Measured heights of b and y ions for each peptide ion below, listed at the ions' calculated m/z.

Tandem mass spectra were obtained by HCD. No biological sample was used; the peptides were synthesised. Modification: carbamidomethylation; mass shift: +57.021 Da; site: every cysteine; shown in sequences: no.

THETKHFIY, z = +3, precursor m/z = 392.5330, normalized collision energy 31
-----
#1 182.0812, 100 [y1]
#2 239.1139, 74 [b2]
#3 295.1652, 6 [y2]
#4 367.6826, 18 [b6^2]
#5 368.1565, 19 [b3]
#6 441.2169, 43 [b7^2]
#7 469.2041, 5 [b4]
#8 497.7589, 6 [b8^2]
#9 537.7720, 3 [y8^2]
#10 579.2925, 2 [y4]
#11 597.2991, 7 [b5]
#12 734.3580, 1 [b6]
#13 881.4265, 2 [b7]
-----

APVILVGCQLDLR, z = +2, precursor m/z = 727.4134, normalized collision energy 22
-----
#1 169.0972, 8 [b2]
#2 175.1190, 6 [y1]
#3 268.1656, 22 [b3]
#4 288.2030, 20 [y2]
#5 381.2496, 31 [b4]
#6 403.2299, 9 [y3]
#7 480.7502, 1 [y8^2]
#8 494.3337, 40 [b5]
#9 516.3140, 4 [y4]
#10 537.2922, 3 [y9^2]
#11 593.4021, 49 [b6]
#12 593.8343, 8 [y10^2]
#13 643.3685, 3 [y11^2]
#14 644.3726, 4 [y5]
#15 650.4236, 9 [b7]
#16 691.8948, 11 [y12^2]
#17 804.4033, 16 [y6]
#18 810.4542, 2 [b8]
#19 861.4247, 100 [y7]
#20 938.5128, 4 [b9]
#21 960.4931, 65 [y8]
#22 1051.5969, 6 [b10]
#23 1073.5771, 47 [y9]
#24 1166.6238, 13 [b11]
#25 1186.6613, 21 [y10]
#26 1279.7079, 4 [b12]
#27 1285.7296, 7 [y11]
-----

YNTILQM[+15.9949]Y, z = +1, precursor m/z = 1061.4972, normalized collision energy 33
-----
#1 182.0812, 11 [y1]
#2 278.1135, 58 [b2]
#3 329.1166, 100 [y2]
#4 379.1612, 97 [b3]
#5 457.1751, 28 [y3]
#6 492.2453, 27 [b4]
#7 570.2592, 19 [y4]
#8 605.3293, 8 [b5]
#9 683.3433, 3 [y5]
#10 733.3879, 6 [b6]
#11 880.4233, 4 [b7]
-----

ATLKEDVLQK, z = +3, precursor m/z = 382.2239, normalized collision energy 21
-----
#1 147.1128, 7 [y1]
#2 173.0921, 17 [b2]
#3 194.6314, 3 [y3^2]
#4 275.1714, 6 [y2]
#5 329.6740, 1 [b6^2]
#6 388.2554, 26 [y3]
#7 430.2478, 26 [y7^2]
#8 486.7899, 100 [y8^2]
#9 537.3137, 72 [y9^2]
#10 543.3137, 3 [b5]
#11 602.3508, 5 [y5]
#12 658.3406, 19 [b6]
#13 731.3934, 24 [y6]
#14 757.4091, 7 [b7]
#15 859.4883, 7 [y7]
-----

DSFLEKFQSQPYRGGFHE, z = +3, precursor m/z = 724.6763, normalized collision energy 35
-----
#1 148.0604, 29 [y1]
#2 203.0663, 47 [b2]
#3 285.1194, 100 [y2]
#4 350.1347, 91 [b3]
#5 432.1878, 7 [y3]
#6 463.2187, 27 [b4]
#7 481.7276, 24 [y8^2]
#8 489.2092, 4 [y4]
#9 498.2453, 4 [b8^2]
#10 546.2307, 13 [y5]
#11 589.2729, 11 [y10^2]
#12 592.2613, 9 [b5]
#13 653.3022, 18 [y11^2]
#14 654.3170, 4 [b11^2]
#15 702.3318, 9 [y6]
#16 720.3563, 2 [b6]
#17 726.8364, 40 [y12^2]
#18 790.8839, 40 [y13^2]
#19 855.4052, 31 [y14^2]
#20 867.4247, 9 [b7]
#21 870.9207, 4 [b15^2]
#22 911.9472, 18 [y15^2]
#23 944.4548, 16 [b16^2]
#24 962.4479, 67 [y8]
#25 985.4814, 4 [y16^2]
#26 995.4833, 2 [b8]
#27 1090.5065, 7 [y9]
#28 1177.5385, 7 [y10]
-----

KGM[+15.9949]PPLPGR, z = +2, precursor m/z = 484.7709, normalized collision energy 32
-----
#1 175.1190, 9 [y1]
#2 186.1237, 4 [b2]
#3 270.1686, 6 [y5^2]
#4 318.6950, 20 [y6^2]
#5 329.1932, 13 [y3]
#6 333.1591, 15 [b3]
#7 392.2127, 2 [y7^2]
#8 442.2773, 3 [y4]
#9 539.3300, 31 [y5]
#10 636.3828, 100 [y6]
#11 640.3487, 4 [b6]
#12 783.4182, 3 [y7]
#13 840.4396, 16 [y8]
-----

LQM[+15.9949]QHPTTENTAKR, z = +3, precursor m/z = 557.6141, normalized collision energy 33
-----
#1 175.1190, 13 [y1]
#2 242.1499, 34 [b2]
#3 374.2510, 5 [y3]
#4 389.1853, 4 [b3]
#5 410.2196, 4 [y7^2]
#6 460.7434, 4 [y8^2]
#7 475.2987, 8 [y4]
#8 477.2291, 5 [b8^2]
#9 509.2698, 42 [y9^2]
#10 517.2439, 3 [b4]
#11 577.7993, 20 [y10^2]
#12 589.3416, 15 [y5]
#13 641.8286, 5 [y11^2]
#14 654.3028, 6 [b5]
#15 715.3463, 100 [y12^2]
#16 718.3842, 9 [y6]
#17 779.3755, 25 [y13^2]
#18 819.4319, 17 [y7]
#19 920.4796, 10 [y8]
#20 1017.5323, 53 [y9]
#21 1154.5913, 8 [y10]
-----

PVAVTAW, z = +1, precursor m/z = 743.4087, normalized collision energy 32
-----
#1 197.1284, 28 [b2]
#2 205.0972, 10 [y1]
#3 268.1656, 100 [b3]
#4 276.1343, 6 [y2]
#5 367.2340, 30 [b4]
#6 377.1819, 4 [y3]
#7 468.2816, 15 [b5]
#8 539.3188, 8 [b6]
-----

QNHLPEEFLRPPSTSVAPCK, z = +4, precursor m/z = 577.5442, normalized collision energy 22
-----
#1 238.1203, 5 [y4^2]
#2 360.1772, 11 [b6^2]
#3 404.1962, 32 [y3]
#4 424.6985, 11 [b7^2]
#5 425.2104, 5 [y8^2]
#6 475.2333, 37 [y4]
#7 487.2624, 5 [y13^3]
#8 493.2518, 11 [b4]
#9 573.2908, 100 [y15^3]
#10 574.3018, 21 [y5]
#11 600.3137, 11 [y11^2]
#12 605.6417, 21 [y16^3]
#13 656.8557, 26 [y12^2]
#14 661.3338, 11 [y6]
#15 730.3900, 32 [y13^2]
#16 773.3940, 11 [b13^2]
#17 794.9113, 21 [y14^2]
#18 823.9179, 11 [b14^2]
#19 848.3897, 5 [b7]
#20 859.4326, 11 [y15^2]
#21 867.4339, 16 [b15^2]
-----

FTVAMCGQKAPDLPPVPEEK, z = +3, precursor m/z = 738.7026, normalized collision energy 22
-----
#1 147.1128, 5 [y1]
#2 249.1234, 22 [b2]
#3 276.1554, 2 [y2]
#4 348.1918, 6 [b3]
#5 398.2160, 87 [y7^2]
#6 419.2289, 16 [b4]
#7 454.7580, 5 [y8^2]
#8 502.2508, 25 [y4]
#9 512.2411, 9 [b9^2]
#10 547.7597, 31 [b10^2]
#11 550.2694, 7 [b5]
#12 560.7979, 54 [y10^2]
#13 596.3164, 9 [y11^2]
#14 653.7996, 17 [b12^2]
#15 660.3639, 7 [y12^2]
#16 698.3719, 26 [y6]
#17 710.3416, 100 [b13^2]
#18 752.9039, 18 [y14^2]
#19 758.8680, 6 [b14^2]
#20 795.4247, 94 [y7]
#21 832.9193, 35 [y15^2]
#22 856.9286, 9 [b16^2]
#23 895.3801, 6 [b8]
#24 898.4395, 40 [y16^2]
#25 908.5088, 9 [y8]
#26 933.9581, 46 [y17^2]
#27 983.4922, 41 [y18^2]
#28 1023.5357, 5 [y9]
#29 1034.0161, 5 [y19^2]
#30 1034.4976, 9 [b19^2]
#31 1094.5122, 32 [b10]
#32 1120.5885, 37 [y10]
#33 1419.6759, 18 [b13]
-----

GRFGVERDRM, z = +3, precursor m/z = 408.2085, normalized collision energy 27
-----
#1 289.1474, 20 [y4^2]
#2 306.1594, 20 [y2]
#3 418.2197, 40 [b4]
#4 431.7136, 20 [y7^2]
#5 459.2330, 40 [b8^2]
#6 505.2478, 100 [y8^2]
#7 517.2881, 20 [b5]
#8 537.2836, 20 [b9^2]
-----

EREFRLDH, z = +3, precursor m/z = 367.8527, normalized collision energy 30
-----
#1 156.0768, 75 [y1]
#2 271.1037, 10 [y2]
#3 286.1510, 19 [b2]
#4 344.1823, 50 [y5^2]
#5 359.6852, 28 [b5^2]
#6 384.1878, 8 [y3]
#7 408.7036, 17 [y6^2]
#8 415.1936, 28 [b3]
#9 473.7407, 100 [b7^2]
#10 562.2620, 5 [b4]
-----

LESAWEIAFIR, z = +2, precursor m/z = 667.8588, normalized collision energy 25
-----
#1 175.1190, 11 [y1]
#2 243.1339, 92 [b2]
#3 288.2030, 10 [y2]
#4 330.1660, 24 [b3]
#5 401.2031, 15 [b4]
#6 435.2714, 28 [y3]
#7 467.7609, 14 [y7^2]
#8 506.3085, 48 [y4]
#9 546.7955, 5 [y9^2]
#10 587.2824, 15 [b5]
#11 611.3168, 3 [y10^2]
#12 619.3926, 48 [y5]
#13 716.3250, 10 [b6]
#14 748.4352, 73 [y6]
#15 829.4091, 5 [b7]
#16 900.4462, 3 [b8]
#17 934.5145, 76 [y7]
#18 1005.5516, 22 [y8]
#19 1047.5145, 2 [b9]
#20 1092.5836, 100 [y9]
#21 1221.6262, 7 [y10]
-----